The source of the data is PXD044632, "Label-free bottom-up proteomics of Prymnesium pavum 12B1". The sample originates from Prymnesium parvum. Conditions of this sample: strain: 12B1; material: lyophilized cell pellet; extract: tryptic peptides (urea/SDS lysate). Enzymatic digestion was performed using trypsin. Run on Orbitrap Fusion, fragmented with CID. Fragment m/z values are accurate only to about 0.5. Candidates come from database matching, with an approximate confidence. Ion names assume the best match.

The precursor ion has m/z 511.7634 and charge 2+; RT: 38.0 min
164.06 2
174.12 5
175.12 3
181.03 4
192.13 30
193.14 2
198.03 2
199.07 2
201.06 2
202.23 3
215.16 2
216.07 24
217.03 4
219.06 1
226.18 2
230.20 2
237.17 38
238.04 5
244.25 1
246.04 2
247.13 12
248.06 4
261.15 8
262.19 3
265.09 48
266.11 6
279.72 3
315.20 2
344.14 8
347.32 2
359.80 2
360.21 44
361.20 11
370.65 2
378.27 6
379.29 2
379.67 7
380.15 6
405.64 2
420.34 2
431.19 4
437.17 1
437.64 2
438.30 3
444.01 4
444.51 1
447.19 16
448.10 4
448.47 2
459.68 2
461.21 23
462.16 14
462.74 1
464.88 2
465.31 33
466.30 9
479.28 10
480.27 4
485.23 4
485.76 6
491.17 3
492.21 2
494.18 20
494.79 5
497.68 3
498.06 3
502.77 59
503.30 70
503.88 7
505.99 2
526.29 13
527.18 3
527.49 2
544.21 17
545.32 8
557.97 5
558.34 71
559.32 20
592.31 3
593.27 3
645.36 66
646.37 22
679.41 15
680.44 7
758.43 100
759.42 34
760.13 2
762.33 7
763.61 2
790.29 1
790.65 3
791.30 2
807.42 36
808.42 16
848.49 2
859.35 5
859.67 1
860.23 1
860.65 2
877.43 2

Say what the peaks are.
{"758.43": "y7", "558.34": "y5", "645.36": "y6", "502.77": "p-H2O^2", "265.09": "b2", "360.21": "b3-H2O", "237.17": "a2", "759.42": "y7 iso1", "465.31": "b4", "461.21": "y4", "646.37": "y6 iso1", "559.32": "y5 iso1", "544.21": "b5-H2O", "447.19": "b4-H2O", "247.13": "b2-H2O", "361.20": "b3-H2O iso1", "466.30": "b4 iso1", "545.32": "b5-H2O iso1", "378.27": "b3", "448.10": "b4-H2O iso1", "175.12": "y1", "379.29": "b3 iso1"}

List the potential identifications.
YTLSPNTAR (high, 99%)

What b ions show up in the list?
b2, b3 and b4.

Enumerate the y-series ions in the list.
y1, y4, y5, y6 and y7.

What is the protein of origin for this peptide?
O-methyltransferase domain-containing protein (AB1Y20_013138, A0AB34IM92), residues 117 to 125.

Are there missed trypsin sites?
No.